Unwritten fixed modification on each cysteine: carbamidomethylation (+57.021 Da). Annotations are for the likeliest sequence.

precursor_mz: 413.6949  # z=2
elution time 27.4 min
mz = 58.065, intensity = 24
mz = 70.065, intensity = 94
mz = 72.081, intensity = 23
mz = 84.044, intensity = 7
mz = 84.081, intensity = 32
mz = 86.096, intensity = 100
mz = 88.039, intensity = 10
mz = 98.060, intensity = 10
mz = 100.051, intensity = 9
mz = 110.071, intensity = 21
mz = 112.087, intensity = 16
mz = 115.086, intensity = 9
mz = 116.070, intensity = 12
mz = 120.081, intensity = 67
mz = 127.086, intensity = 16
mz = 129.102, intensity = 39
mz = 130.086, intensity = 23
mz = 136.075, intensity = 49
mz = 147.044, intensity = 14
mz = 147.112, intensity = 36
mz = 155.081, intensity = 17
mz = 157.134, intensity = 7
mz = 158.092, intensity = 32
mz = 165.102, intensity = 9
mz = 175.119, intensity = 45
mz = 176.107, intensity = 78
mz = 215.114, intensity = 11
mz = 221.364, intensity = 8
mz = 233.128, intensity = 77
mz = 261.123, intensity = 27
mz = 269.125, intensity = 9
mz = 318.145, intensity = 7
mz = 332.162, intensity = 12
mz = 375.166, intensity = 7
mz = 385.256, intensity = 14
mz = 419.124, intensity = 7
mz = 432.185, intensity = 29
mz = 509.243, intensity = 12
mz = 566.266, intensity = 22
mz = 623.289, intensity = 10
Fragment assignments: 175.119 [y1] | 509.243 [y5] | 155.081 [b2] | 318.145 [b3] | 375.166 [b4] | 158.092 [y1-NH3] | 215.114 [y2-NH3] | 127.086 [a2] | 70.065 [imm. P] | 112.087 [imm. R-NH3] | 136.075 [imm. Y]
Proposed peptides:
  GPYGYGGR, weak, 55%
Measured neutral mass: 825.375 Da

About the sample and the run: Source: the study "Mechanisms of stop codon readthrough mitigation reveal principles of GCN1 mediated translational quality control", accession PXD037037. Species in the dataset: Caenorhabditis elegans and Homo sapiens. The proteins were cleaved with trypsin. Data were collected with HCD fragmentation on Q Exactive HF.